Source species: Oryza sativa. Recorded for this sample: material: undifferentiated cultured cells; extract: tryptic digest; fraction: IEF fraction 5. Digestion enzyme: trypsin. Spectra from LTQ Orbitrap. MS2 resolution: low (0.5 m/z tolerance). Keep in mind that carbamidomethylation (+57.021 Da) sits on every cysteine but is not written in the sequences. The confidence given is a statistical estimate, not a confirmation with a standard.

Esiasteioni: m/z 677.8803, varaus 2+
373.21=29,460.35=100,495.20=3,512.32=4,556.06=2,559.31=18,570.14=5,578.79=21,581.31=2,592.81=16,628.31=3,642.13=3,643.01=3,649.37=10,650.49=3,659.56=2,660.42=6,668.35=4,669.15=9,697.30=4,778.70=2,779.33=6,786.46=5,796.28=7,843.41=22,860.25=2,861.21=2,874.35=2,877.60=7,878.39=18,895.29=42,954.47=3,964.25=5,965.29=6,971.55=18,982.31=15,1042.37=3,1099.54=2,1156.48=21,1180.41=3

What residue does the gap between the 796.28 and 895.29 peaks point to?
Taking the difference yields 99.01, in agreement with valine (V), residue mass 99.07.

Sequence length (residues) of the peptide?
The peptide has 14 residues.

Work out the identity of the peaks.
- y(4), 460.35
- b(10), 895.29
- y(3), 373.21
- y(8), 843.41
- y(12), 1156.48
- y(12)^2, 578.79
- b(10)-NH3, 878.39
- y(5), 559.31
- y(9), 971.55
- parent-H2O^2, 669.15
- b(10)-H2O, 877.60
- b(9), 796.28
- b(9)-NH3, 779.33
- y(7), 786.46
- b(6), 512.32
- y(13)^2, 628.31
- b(6)-NH3, 495.20
- y(11), 1099.54

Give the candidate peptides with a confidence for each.
VVGGAQGNLVSPTR
Match probability: 99%

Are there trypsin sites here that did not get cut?
Missed cleavages: none.

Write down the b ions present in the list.
b6, b9 and b10.